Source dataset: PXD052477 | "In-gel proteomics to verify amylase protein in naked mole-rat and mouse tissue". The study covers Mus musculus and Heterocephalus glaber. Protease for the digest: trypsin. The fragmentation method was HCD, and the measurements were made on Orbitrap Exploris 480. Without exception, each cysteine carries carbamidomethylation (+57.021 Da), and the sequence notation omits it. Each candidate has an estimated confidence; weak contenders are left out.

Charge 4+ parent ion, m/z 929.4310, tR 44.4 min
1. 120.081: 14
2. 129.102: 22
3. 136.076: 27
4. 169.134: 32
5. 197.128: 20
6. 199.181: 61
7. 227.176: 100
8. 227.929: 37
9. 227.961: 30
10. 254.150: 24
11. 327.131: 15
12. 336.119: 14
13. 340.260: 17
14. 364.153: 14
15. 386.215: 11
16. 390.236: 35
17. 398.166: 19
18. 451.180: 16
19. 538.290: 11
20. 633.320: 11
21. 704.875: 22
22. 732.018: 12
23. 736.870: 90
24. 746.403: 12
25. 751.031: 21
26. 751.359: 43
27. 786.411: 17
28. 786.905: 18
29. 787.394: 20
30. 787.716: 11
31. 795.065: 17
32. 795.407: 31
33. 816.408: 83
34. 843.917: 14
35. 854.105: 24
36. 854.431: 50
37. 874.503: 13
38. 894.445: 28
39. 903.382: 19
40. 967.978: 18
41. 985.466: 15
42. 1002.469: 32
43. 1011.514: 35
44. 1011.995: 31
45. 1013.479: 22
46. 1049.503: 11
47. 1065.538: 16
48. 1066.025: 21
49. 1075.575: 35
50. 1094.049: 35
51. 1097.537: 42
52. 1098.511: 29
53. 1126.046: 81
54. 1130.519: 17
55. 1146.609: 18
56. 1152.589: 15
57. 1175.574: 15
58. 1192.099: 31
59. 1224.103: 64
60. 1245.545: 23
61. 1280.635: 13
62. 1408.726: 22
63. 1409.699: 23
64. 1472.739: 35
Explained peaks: 386.22 = y3, 1075.58 = y9, 538.29 = y9^2, 1146.61 = y10, 1472.74 = y13, 736.87 = y13^2, 786.41 = y14^2, 843.92 = y15^2, 894.45 = y16^2, 967.98 = y17^2, 903.38 = b7, 1002.47 = b8, 1130.52 = b9, 1245.55 = b10, 704.88 = y13-CH4SO^2, 327.13 = PND internal, 336.12 = DYG internal, 364.15 = FTD internal, 398.17 = PNDA internal, 451.18 = SFTD internal, 120.08 = imm. F, 136.08 = imm. Y
Putative peptide: LKEQECDVQDYGDLSFTDVPNDAPFGIM[+15.9949]KNPR, 90%
Mods: oxidation on M28 | Theoretical neutral mass: 3713.6978 Da
Likely co-fragmented peptide: LILPVGPAGGNQM[+15.9949]LEQYDKLQDGSVK, charge 3, m/z 929.49; its peaks: 227.18 = b2, 340.26 = b3, 390.24 = y4, 633.32 = y6, 746.40 = y7, 874.50 = y8, 1152.59 = y10, 1409.70 = y12